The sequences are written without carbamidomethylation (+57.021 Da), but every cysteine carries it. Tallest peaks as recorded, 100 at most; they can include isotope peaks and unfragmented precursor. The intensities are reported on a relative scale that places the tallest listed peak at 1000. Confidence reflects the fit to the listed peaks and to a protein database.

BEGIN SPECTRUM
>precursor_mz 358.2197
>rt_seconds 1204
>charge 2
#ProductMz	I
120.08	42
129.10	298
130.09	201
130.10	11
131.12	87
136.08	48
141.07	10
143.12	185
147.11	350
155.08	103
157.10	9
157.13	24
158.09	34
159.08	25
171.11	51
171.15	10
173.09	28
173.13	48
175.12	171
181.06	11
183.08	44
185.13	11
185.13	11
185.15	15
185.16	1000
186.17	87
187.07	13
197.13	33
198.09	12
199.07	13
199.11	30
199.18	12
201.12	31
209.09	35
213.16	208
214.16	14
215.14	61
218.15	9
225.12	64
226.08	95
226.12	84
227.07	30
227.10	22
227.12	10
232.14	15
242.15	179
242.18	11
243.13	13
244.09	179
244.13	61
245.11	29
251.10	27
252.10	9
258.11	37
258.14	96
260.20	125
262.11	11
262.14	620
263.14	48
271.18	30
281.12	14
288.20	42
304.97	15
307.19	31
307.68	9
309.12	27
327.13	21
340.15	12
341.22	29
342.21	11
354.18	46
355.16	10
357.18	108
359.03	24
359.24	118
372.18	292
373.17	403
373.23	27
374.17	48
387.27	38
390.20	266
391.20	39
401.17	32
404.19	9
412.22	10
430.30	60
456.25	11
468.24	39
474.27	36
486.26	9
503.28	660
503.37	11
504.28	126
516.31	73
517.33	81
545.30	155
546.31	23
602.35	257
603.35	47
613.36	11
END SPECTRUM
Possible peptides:
1) LVVDAAK (prob. 30%)
2) VILDGAK (prob. 25%)
Another sequence also explains some of the peaks.
Precursor neutral mass: 714.425 Da
Explained peaks for the first candidate: 185.16 = a2 | 503.28 = y5 | 147.11 = y1 | 129.10 = y1-H2O | 602.35 = y6 | 213.16 = b2 | 130.09 = y1-NH3 | 504.28 = y5 13C | 357.18 = int(VDAA) | 186.17 = a2 13C | 603.35 = y6 13C | 258.11 = int(DAA) | 201.12 = y2-NH3 | 271.18 = y3-H2O | 214.16 = b2 13C | 218.15 = y2 | 486.26 = y5-NH3

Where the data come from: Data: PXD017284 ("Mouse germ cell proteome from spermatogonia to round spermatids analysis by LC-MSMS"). The sample is from Mus musculus. Recorded for this sample: material: male germ cells; time: round spermatids; fraction: fraction 1. Digested with trypsin. Note that the data were acquired on Q Exactive HF with HCD fragmentation.